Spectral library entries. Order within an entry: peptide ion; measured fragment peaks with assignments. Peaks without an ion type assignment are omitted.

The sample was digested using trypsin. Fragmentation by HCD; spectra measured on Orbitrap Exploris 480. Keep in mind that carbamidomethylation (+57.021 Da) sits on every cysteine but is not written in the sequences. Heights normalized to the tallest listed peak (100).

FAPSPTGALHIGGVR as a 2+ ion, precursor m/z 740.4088
> 539.312,100 y11++
> 631.354,99 y13++
> 1077.616,53 y11
> 129.102,42 internal-GV-CO
> 185.092,26 internal-PS
> 582.828,24 y12++
> 120.081,19 Imm-F
> 1261.701,18 y13
> 638.374,17 y6
> 879.517,15 y9
> 191.118,15 a2
> 157.097,15 internal-GV
> 1164.650,15 y12
> 666.873,13 y14++
> 622.350,13 y13-H2O++
> 388.231,12 y4
> 980.564,11 y10
> 219.113,11 b2
> 751.457,11 y7
> 175.119,9 y1
> 501.315,8 y5
> 530.308,6 y11-H2O++
> 440.262,6 y9++
> 167.081,5 internal-PS-H2O
> 490.786,5 y10++
> 199.108,4 internal-PT
> 573.823,4 y12-H2O++
> 256.128,3 internal-APS
> 316.166,3 b3
> 327.168,3 internal-PTGA
> 511.248,3 internal-PSPTGA
> 403.200,3 b4
> 577.306,3 internal-PTGALH
> 110.071,2 Imm-H
> 383.191,2 internal-PSPT
P(correct): 99%

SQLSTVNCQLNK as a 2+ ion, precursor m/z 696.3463
> 216.098,100 b2
> 1063.520,49 y9
> 1176.605,38 y10
> 776.372,24 y6
> 976.486,23 y8
> 129.102,20 y1-H2O
> 329.182,16 b3
> 875.437,16 y7
> 261.157,10 y2
> 147.113,9 y1
> 662.328,8 y5
> 199.071,7 b2-NH3
> 374.240,5 y3
> 130.087,4 y1-NH3
> 101.071,4 Imm-Q
> 1159.574,4 y10-NH3
> 188.102,4 a2
> 1158.594,4 y10-H2O
> 502.301,3 y4
P(correct): 90%

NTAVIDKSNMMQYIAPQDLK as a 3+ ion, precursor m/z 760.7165
> 216.098,100 b2
> 671.373,94 y6
> 600.335,93 y5
> 136.076,71 Imm-Y
> 784.460,59 y7
> 947.519,57 y8
> 104.053,46 Imm-M
> 1058.553,46 y9-NH3
> 129.102,43 y1-H2O
> 287.136,42 b3
> 188.102,35 a2
> 147.113,34 y1
> 889.443,31 b16++
> 386.205,30 b4
> 101.071,29 Imm-Q
> 1075.574,29 y9
> 143.118,27 internal-AV-CO
> 260.196,25 y2
> 1033.033,24 y18++
> 1074.522,24 b10
> 947.971,21 y16++
> 171.112,21 internal-AV
> 1206.596,17 y10
> 891.441,17 y15++
> 269.124,16 b3-H2O
> 292.129,15 internal-QY
> 943.484,15 b9
> 529.285,14 y9-H2O++
> 1205.571,13 b11
> 198.087,12 b2-H2O
> 226.118,12 internal-PQ
> 997.498,12 y17++
> 185.129,11 internal-IA
> 833.922,11 y14++
> 988.977,10 y17-NH3++
> 244.129,9 internal-DK
> 1057.519,9 b10-NH3
> 939.474,9 y16-NH3++
P(correct): 99%

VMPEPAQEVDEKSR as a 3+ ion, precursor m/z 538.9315
> 579.790,100 y10++
> 203.121,48 a2
> 199.107,31 internal-PE-CO
> 227.102,30 internal-PE
> 692.838,25 y12++
> 1158.573,21 y10
> 104.053,18 Imm-M
> 462.228,18 y12+++
> 635.310,13 y11-H2O++
> 634.314,12 y5
> 862.423,11 y7
> 231.116,11 b2
> 733.384,10 y6
> 990.485,10 y8
> 531.265,9 y9++
> 1061.520,7 y9
> 519.288,6 y4
> 571.279,6 y10-NH3++
> 297.156,6 internal-PAQ
> 495.745,6 y8++
> 175.119,6 y1
> 487.234,5 y8-NH3++
> 169.097,5 internal-PA
> 102.055,5 Imm-E
> 101.071,5 Imm-Q
> 141.102,5 internal-PA-CO
> 644.311,5 y11++
> 426.198,4 internal-EPAQ
> 652.294,4 internal-PEPAQE
> 390.246,3 y3
> 570.786,3 y10-H2O++
> 486.740,3 y8-H2O++
> 260.147,3 y4++
> 251.142,3 y4-H2O++
> 395.192,3 internal-PEPA
> 200.108,3 internal-PE-CO isotope
> 367.197,2 y6++
> 973.461,2 y8-NH3
> 262.152,2 y2
> 523.250,2 internal-PEPAQ
> 525.267,2 internal-PAQEV
> 758.356,2 y13++
P(correct): 99%

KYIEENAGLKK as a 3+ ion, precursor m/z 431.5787
> 129.102,100 y1-H2O
> 102.055,41 Imm-E
> 136.076,35 Imm-Y
> 445.311,32 y4
> 425.903,21 parent-NH3+++
> 516.356,20 y5
> 147.113,19 y1
> 663.333,16 b5
> 130.087,13 y1-NH3
> 888.482,12 y8
> 534.292,11 b4
> 405.250,10 b3
> 777.383,10 b6
> 501.284,9 y9++
> 275.208,8 y2
> 760.361,7 b6-NH3
> 258.679,7 y5++
> 759.430,7 y7
> 630.392,7 y6
> 435.737,6 y8-H2O++
> 517.265,6 b4-NH3
> 742.422,6 y7-NH3
> 315.702,6 y6++
> 870.468,5 y8-H2O
> 582.821,5 y10++
> 871.449,5 y8-NH3
> 223.160,5 y4++
> 101.107,5 a1
> 388.290,5 y3
> 292.166,5 b2
> 574.302,5 y10-NH3++
P(correct): 99%